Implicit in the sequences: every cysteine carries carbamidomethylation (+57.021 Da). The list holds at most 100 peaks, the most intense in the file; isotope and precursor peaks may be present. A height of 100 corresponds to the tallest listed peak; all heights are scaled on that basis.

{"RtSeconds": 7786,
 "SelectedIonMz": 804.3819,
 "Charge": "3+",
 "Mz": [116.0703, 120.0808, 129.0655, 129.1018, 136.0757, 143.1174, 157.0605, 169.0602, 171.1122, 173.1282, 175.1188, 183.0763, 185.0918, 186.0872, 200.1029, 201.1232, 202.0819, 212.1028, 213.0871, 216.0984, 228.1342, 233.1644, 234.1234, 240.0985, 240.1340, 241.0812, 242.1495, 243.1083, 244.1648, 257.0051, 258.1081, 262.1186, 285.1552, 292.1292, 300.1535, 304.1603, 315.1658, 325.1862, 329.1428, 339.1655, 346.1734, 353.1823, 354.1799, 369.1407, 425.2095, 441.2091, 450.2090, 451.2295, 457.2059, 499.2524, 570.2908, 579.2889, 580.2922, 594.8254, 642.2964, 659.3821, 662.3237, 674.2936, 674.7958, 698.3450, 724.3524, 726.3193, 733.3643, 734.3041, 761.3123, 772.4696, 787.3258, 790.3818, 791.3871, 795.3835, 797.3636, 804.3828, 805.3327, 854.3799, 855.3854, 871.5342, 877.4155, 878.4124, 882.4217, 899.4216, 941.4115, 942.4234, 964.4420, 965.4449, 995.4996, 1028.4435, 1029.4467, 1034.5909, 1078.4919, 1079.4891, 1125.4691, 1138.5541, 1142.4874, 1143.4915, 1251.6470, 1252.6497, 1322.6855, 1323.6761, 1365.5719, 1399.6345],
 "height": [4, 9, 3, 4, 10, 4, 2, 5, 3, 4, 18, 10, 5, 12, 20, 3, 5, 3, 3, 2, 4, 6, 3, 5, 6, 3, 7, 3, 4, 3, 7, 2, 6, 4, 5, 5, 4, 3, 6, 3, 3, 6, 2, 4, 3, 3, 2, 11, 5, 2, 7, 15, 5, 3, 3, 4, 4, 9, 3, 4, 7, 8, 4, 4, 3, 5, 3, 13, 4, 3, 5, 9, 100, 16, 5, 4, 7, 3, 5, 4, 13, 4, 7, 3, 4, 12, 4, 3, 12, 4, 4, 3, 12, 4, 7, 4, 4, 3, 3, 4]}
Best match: AQEQLQNSLGSLNSSGAM(+15.99)GAFER
Match confidence: confident, 99%
Modified residues: oxidation on M18 | Explained intensity: 46% | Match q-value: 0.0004 | Order not shown by the fragments: A1-Q2, N7-S8, G10-L12, G19-A20
Fragment ions:
- b2, 200.1029
- y1, 175.1188
- y8, 854.3799
- y5, 579.2889
- y9, 941.4115
- y8-CH4SO, 790.3818
- y11, 1142.4874
- y11-CH4SO, 1078.4919
- y10, 1028.4435
- y3, 451.2295
- b2-NH3, 183.0763
- p^3, 804.3828
- imm(F), 120.0808
- y6, 726.3193
- y10-CH4SO, 964.4420
- b5, 570.2908
- b12-H2O, 1251.6470
- y9-CH4SO, 877.4155
- b3, 329.1428
- y8 isotope, 855.3854
- b4, 457.2059
- y2, 304.1603
- y5 isotope, 580.2922
- y7, 797.3636
- y11 isotope, 1143.4915
- y6-CH4SO, 662.3237
- y11-CH4SO isotope, 1079.4891
- y8-CH4SO isotope, 791.3871
- b6, 698.3450
- b12-H2O isotope, 1252.6497
- internal NSL, 315.1658
- y11-NH3, 1125.4691
- y10 isotope, 1029.4467
- y14, 1399.6345
- y7-CH4SO, 733.3643
- b8, 899.4216
- y9-CH4SO isotope, 878.4124
- y10-CH4SO isotope, 965.4449
- b11-H2O, 1138.5541
- internal SGA, 216.0984
- internal QEQL, 499.2524

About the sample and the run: Origin (species): Phormidium sp. OSCR. For digestion, trypsin was used. Instrument: Q Exactive, HCD.